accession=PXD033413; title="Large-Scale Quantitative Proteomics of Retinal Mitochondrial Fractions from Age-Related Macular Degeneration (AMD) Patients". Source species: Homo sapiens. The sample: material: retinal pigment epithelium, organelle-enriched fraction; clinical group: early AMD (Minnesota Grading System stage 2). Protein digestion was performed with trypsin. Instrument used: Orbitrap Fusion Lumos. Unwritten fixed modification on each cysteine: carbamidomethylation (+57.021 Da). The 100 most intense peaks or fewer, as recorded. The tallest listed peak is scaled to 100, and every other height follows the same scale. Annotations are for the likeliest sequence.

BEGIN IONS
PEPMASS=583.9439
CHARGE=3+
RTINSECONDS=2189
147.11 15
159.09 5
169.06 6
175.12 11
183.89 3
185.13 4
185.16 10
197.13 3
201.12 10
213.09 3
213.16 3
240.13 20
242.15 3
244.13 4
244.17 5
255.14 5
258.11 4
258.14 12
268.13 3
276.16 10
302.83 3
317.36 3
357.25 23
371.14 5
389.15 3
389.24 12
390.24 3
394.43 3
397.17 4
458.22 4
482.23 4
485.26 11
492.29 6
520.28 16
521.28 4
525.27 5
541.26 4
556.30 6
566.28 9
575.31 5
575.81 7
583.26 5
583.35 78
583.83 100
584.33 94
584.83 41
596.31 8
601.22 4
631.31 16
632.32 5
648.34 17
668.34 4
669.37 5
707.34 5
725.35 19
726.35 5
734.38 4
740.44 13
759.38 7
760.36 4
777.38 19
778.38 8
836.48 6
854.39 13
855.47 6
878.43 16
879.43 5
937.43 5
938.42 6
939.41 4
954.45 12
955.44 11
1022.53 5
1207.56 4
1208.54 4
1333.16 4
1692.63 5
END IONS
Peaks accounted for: y1 147.11 | b2-H2O 169.06 | internal EQ 258.11 | a3 258.14 | b3-H2O 268.13 | y2 276.16 | internal EQM-H2O 371.14 | internal EQM 389.15 | y3 389.24 | y3+i 390.24 | b4-H2O 397.17 | y4 520.28 | b5-H2O 525.27 | b6-H2O 596.31 | y5-NH3 631.31 | y5-NH3+i 632.32 | y5 648.34 | y11^2 668.34 | b7-H2O 725.35 | b7-H2O+i 726.35 | y6-H2O 759.38 | y6-NH3 760.36 | y6 777.38 | y6+i 778.38 | b8-H2O 854.39 | y7 878.43 | y7+i 879.43 | b9-H2O 955.44 | y10 1207.56
First choice: EGVEKAEETEQMIEK
How sure: 99%
Runners-up: none found
PTMs: none; Elemental formula: C72H120N18O30S; Calculated monoisotopic mass: 1748.8138 Da; Precursor error: -2.3 ppm; Backbone bonds with an ion: 9 of 14; Protein: Synaptic vesicle membrane protein VAT-1 homolog-like (VAT1L, Q9HCJ6); Protein positions: 4-18; Measured neutral mass: 1748.810 Da; Order taken from the database: E1-E4, A6-E8